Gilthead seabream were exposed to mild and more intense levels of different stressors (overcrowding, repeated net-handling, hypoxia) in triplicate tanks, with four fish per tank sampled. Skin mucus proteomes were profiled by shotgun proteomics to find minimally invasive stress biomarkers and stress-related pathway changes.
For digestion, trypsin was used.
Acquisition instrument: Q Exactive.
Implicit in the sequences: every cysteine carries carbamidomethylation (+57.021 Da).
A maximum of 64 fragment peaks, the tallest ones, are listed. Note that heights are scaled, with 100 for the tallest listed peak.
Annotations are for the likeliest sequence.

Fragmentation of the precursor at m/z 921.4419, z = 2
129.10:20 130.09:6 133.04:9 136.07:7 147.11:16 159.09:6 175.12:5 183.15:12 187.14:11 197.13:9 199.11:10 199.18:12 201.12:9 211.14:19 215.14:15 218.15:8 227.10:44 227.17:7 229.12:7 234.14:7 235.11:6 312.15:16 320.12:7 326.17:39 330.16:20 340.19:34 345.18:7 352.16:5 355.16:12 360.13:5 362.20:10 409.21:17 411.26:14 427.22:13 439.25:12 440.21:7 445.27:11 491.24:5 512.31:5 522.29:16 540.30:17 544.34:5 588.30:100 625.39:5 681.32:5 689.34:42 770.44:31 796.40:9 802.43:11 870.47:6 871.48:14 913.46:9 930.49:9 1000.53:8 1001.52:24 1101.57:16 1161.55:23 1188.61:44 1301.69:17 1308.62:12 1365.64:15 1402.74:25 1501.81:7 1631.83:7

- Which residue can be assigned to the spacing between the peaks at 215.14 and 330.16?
  The step is 115.02; aspartate (D) has residue mass 115.03 and matches it.

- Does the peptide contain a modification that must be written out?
  No, none.

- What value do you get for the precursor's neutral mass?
  1840.869 Da = 2 × (m/z − 1.00728).

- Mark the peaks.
  147.11,y1
234.14,y2
362.20,y3
491.24,y4
588.30,y5
689.34,y6
802.43,y7
930.49,y8
1001.52,y9
1161.55,y10
1308.62,y11
1365.64,y12
215.14,b2
330.16,b3
681.32,b6
129.10,y1-H2O
130.09,y1-NH3
345.18,y3-NH3
913.46,y8-NH3
197.13,b2-H2O
312.15,b3-H2O
187.14,a2
320.12,int(DFG)
352.16,int(FGF)
355.16,int(PEQ)
360.13,int(CAQ)
133.04,Imm-C(cam)

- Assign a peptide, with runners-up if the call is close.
  LTDFGFCAQITPEQSK
Posterior probability: 0.99

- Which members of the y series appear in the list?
  y1, y2, y3, y4, y5, y6, y7, y8, y9, y10, y11 and y12.

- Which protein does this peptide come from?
  non-specific serine/threonine protein kinase (PAK1, A0A671U8C1), residues 430 to 445 (not unique: other genes encoding it, 2).

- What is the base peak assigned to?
  m/z 588.30 is identified as y5, representing the last 5 residues (PEQSK), charge 1+.

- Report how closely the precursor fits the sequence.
  The calculated m/z is 921.4406, so the error is +1.5 ppm.